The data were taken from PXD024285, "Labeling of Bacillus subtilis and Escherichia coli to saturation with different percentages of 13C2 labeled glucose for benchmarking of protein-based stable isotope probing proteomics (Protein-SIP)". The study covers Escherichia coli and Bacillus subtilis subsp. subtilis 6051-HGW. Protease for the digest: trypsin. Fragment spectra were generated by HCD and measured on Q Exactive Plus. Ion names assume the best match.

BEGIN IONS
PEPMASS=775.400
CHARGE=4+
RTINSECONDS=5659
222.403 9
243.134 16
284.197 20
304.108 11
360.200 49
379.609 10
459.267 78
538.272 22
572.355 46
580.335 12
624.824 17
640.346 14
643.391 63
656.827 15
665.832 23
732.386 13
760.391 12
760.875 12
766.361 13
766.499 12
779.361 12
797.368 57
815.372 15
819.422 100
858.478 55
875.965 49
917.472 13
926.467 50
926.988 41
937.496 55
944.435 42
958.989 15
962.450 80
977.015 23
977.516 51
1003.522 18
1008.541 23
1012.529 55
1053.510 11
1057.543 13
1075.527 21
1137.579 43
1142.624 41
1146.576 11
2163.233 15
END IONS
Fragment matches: {"internal-ALV": 284.197, "y3": 360.200, "y4": 459.267, "y5": 572.355, "y12++": 640.346, "y6": 643.391, "y14-NH3++": 760.391, "b8-H2O": 797.368, "b8": 815.372, "y15++": 819.422, "y8": 858.478, "y16++": 875.965, "y17-H2O++": 917.472, "b9-H2O": 944.435, "b9": 962.450, "y18++": 977.015, "y18++ M+1": 977.516, "y19-H2O++": 1003.522, "y19++": 1012.529, "b10": 1075.527, "y11": 1142.624, "b11": 1146.576}
Assignment: LPEEGTTSFLATTITQEHGNISQALVNAR
Posterior probability: 90%
Mods: none; Chemical formula: C133H216N38O47; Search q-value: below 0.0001; From protein: N-acetylglucosamine-6-phosphate deacetylase (nagA, O34450); Location: 87-115; Organism: Bacillus subtilis; Stretches of unproven order: L1-S8, T15-E17, G19-I21, S22-Q23, N27-R29